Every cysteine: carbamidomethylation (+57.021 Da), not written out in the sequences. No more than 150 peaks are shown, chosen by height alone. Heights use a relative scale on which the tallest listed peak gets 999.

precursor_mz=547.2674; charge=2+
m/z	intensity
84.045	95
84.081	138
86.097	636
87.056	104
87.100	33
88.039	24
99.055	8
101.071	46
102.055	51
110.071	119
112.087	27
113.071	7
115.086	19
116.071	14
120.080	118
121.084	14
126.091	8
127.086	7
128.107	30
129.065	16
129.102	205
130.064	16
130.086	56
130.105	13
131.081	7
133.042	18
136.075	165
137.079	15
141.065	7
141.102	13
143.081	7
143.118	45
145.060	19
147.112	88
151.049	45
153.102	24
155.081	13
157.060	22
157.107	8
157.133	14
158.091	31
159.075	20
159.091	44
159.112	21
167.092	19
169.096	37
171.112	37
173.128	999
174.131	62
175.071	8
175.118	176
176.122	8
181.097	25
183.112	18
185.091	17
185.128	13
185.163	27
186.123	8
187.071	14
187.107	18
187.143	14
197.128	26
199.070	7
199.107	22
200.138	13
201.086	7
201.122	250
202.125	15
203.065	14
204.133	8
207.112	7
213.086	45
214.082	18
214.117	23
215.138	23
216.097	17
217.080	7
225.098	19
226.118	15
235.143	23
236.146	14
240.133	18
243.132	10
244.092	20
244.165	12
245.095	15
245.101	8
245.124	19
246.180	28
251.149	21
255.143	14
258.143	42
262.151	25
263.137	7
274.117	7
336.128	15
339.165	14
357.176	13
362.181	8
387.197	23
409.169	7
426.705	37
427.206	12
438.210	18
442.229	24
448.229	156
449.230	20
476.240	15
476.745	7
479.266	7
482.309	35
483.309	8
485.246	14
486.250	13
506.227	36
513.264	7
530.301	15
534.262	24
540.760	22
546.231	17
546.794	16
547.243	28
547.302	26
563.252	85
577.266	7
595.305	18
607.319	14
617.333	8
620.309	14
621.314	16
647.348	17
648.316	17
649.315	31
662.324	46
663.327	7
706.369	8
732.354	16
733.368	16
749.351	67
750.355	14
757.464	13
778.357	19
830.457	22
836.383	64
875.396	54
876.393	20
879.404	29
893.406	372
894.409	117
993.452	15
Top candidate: SLGSSVDWSR, probability 99%
PTMs: none
Formula: C46H72N14O17
Cleavages seen: 8 of 9
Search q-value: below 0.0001
Taxon: Phaeodactylum tricornutum
Residues the ladder does not order: S1-L2
Peaks accounted for: 175.118 = y1+ | 262.151 = y2+ | 448.229 = y3+ | 563.252 = y4+ | 662.324 = y5+ | 749.351 = y6+ | 836.383 = y7+ | 893.406 = y8+ | 201.122 = b2+ | 258.143 = b3+ | 157.107 = y1-H2O+ | 158.091 = y1-NH3+ | 245.124 = y2-NH3+ | 875.396 = y8-H2O+ | 183.112 = b2-H2O+ | 240.133 = b3-H2O+ | 513.264 = b6-H2O+ | 173.128 = a2+ | 143.118 = int. LG-CO | 145.060 = int. GS | 157.060 = int. SS-H2O | 159.112 = int. SV-CO | 169.096 = int. SV-H2O | 171.112 = int. LG | 175.071 = int. SS | 187.107 = int. SV | 274.117 = int. WS | 86.097 = immonium L/I | 88.039 = immonium D | 112.087 = immonium R-NH3 | 159.091 = immonium W | 87.100 = immonium L/I isotope | 174.131 = a2+ isotope | 176.122 = y1+ isotope | 202.125 = b2+ isotope | 449.230 = y3+ isotope | 663.327 = y5+ isotope | 750.355 = y6+ isotope | 876.393 = y8-H2O+ isotope | 894.409 = y8+ isotope

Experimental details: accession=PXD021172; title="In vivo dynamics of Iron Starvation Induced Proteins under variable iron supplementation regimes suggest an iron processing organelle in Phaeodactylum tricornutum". Taxon: Phaeodactylum tricornutum. The sample was digested using trypsin. What were the spectra measured on? Q Exactive Plus.